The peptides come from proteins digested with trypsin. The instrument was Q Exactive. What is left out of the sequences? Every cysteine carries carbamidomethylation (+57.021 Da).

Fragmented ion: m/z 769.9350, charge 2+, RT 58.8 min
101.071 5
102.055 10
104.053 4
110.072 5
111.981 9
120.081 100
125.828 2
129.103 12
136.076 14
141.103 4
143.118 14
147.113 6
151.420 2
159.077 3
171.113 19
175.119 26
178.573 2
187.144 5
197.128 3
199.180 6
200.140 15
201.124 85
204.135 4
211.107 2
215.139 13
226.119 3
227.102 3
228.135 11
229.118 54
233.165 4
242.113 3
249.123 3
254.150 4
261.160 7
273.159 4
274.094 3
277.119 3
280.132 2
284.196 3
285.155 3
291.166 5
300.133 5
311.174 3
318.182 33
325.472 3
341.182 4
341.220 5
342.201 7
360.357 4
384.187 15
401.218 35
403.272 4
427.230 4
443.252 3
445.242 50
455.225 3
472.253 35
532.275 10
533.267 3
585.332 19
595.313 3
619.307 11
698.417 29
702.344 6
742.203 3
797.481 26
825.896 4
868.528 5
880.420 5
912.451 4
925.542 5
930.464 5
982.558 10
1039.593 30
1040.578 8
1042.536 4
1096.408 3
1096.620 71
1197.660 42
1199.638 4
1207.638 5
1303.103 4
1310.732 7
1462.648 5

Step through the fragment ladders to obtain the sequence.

In neutral form, the 2+ precursor at m/z 769.9350 has a mass of 1537.855 Da.

y fragments, read from the C-terminus, starting with one water and one proton (19.018):
y1 175.119: +156.101 = R
y3 401.218: +226.099 = a gap, perhaps E + P
y4 472.253: +71.035 = A
y5 585.332: +113.079 = L/I
y6 698.417: +113.085 = L/I
y7 797.481: +99.064 = V
y8 868.528: +71.047 = A
y9 925.542: +57.014 = G
y10 982.558: +57.016 = G
y11 1039.593: +57.035 = G
y12 1096.620: +57.027 = G
y13 1197.660: +101.040 = T
y14 1310.732: +113.072 = L/I
How far from the last y ion to MH+? 228.13 = a gap, perhaps D + L/I, or E + V

The b-ion series, read from the N-terminus, with a start of 1.007 (one proton):
b2 229.118: +228.111 = a gap, perhaps D + L/I, or E + V, or M + P
b3 342.201: +113.083 = L/I
b4 443.252: +101.051 = T

Together the steps give <228.111>LTGGGGAVLLA<226.099>R, with each open stretch written as its mass. Leu and Ile weigh the same, so both are written L.

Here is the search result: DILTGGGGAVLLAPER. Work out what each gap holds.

DI accounts for the 228.111 gap (calc. 228.111).
PE accounts for the 226.099 gap (calc. 226.095).
Total: 1537.846 Da calculated, 1537.855 Da from the precursor.

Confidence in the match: very high, 99%
Matched peaks:
- 102.055: imm E
- 143.118: internal AV-28
- 159.077: internal TG
- 171.113: internal AV
- 175.119: y1
- 187.144: internal LT-28
- 197.128: internal LT-18
- 201.124: a2
- 211.107: b2-18
- 215.139: internal LT
- 227.102: internal PE
- 228.135: internal GAV
- 229.118: b2
- 284.196: internal AVL
- 285.155: internal GGAV
- 341.220: internal GAVL
- 342.201: b3
- 384.187: y3-17
- 401.218: y3
- 443.252: b4
- 455.225: y4-17
- 472.253: y4
- 585.332: y5
- 698.417: y6
- 797.481: y7
- 868.528: y8
- 925.542: y9
- 982.558: y10
- 1039.593: y11
- 1096.620: y12
- 1197.660: y13
- 1310.732: y14